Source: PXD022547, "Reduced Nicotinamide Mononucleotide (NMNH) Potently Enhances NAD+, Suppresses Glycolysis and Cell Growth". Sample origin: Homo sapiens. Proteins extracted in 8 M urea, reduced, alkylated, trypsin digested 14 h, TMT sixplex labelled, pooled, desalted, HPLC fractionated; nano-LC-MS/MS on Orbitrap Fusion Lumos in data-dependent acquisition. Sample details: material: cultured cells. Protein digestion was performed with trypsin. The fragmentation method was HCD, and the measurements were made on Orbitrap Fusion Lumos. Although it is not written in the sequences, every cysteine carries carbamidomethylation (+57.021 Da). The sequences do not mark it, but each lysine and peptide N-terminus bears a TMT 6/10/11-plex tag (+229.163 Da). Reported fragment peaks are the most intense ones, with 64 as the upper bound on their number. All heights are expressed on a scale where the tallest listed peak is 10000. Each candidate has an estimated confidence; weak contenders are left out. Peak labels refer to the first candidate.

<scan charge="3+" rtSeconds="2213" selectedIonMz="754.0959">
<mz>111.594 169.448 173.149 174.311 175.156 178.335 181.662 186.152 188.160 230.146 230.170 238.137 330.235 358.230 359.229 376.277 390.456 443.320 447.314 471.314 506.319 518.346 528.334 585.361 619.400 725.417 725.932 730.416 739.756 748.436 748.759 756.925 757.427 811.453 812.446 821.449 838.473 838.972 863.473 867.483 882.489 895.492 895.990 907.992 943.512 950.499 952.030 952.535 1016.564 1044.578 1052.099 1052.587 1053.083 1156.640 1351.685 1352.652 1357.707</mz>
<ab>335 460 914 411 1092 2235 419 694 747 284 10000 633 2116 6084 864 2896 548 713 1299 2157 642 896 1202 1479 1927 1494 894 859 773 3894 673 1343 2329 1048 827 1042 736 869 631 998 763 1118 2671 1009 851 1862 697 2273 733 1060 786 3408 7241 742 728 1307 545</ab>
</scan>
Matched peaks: 376.277 -> y1, 447.314 -> y2, 518.346 -> y3, 619.400 -> y4, 748.436 -> y5, 863.473 -> y6, 950.499 -> y7, 725.417 -> y10++, 838.473 -> y12++, 895.492 -> y14++, 952.030 -> y15++, 358.230 -> b1, 471.314 -> b2, 528.334 -> b3, 585.361 -> b4, 811.453 -> b6, 882.489 -> b7, 756.925 -> b11++, 821.449 -> b12++, 943.512 -> y15-NH3++, 812.446 -> b12-H2O++, 330.235 -> a1, 443.320 -> a2, 230.170 -> intact tag, 757.427 -> b11++ iso1, 838.972 -> y12++ iso1
Best hit: QLGGPEAAKSDETAAK, 0.99
PTMs: only the fixed ones; Precursor mass error: -0.9 ppm; Backbone bonds with an ion: 13 of 15; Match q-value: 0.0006; Observed mass: 2259.266 Da; Termini: one end was not made by the enzyme; Order taken from the database: P5-E6, A8-K9